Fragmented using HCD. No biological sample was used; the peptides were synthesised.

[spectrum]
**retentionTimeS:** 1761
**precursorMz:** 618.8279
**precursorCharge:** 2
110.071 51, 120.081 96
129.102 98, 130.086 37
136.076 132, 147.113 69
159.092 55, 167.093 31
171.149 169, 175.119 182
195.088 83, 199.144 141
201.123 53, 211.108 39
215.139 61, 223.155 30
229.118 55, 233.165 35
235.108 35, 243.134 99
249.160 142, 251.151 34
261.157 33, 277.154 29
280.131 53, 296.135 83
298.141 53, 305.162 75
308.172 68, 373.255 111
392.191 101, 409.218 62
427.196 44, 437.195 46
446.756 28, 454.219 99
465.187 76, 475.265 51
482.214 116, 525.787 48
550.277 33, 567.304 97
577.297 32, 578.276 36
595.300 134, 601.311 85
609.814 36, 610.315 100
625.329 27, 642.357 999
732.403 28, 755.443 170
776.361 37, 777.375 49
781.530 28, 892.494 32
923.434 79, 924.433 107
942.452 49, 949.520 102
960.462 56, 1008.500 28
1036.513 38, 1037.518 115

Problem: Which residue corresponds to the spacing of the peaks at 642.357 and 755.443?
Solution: The difference is 113.086, which corresponds to leucine or isoleucine (L/I), residue mass 113.084.

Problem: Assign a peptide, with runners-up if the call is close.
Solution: WTGHIPGDVVR [99%]

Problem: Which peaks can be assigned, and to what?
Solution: {"immonium H": 110.071, "immonium W": 159.092, "internal GH-CO": 167.093, "internal VV-CO": 171.149, "y1": 175.119, "internal GH": 195.088, "internal VV": 199.144, "internal HI-CO": 223.155, "internal HI": 251.151, "internal TGH": 296.135, "internal GHI": 308.172, "y3": 373.255, "internal TGHI": 409.218, "y8 2+": 446.756, "a4": 454.219, "y9 2+": 475.265, "b4": 482.214, "y10 2+": 525.787, "a5": 567.304, "b5": 595.300, "prec-H2O 2+": 609.814, "prec-NH3 2+": 610.315, "y6-NH3": 625.329, "y6": 642.357, "y7": 755.443, "y8": 892.494, "y9": 949.520}

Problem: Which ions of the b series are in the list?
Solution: b4 and b5.

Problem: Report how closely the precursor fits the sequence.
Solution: The m/z calculates to 618.8278, so the error is +0.1 ppm.

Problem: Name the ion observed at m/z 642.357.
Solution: m/z 642.357, ion y6, the last 6 residues (PGDVVR), charge 1+.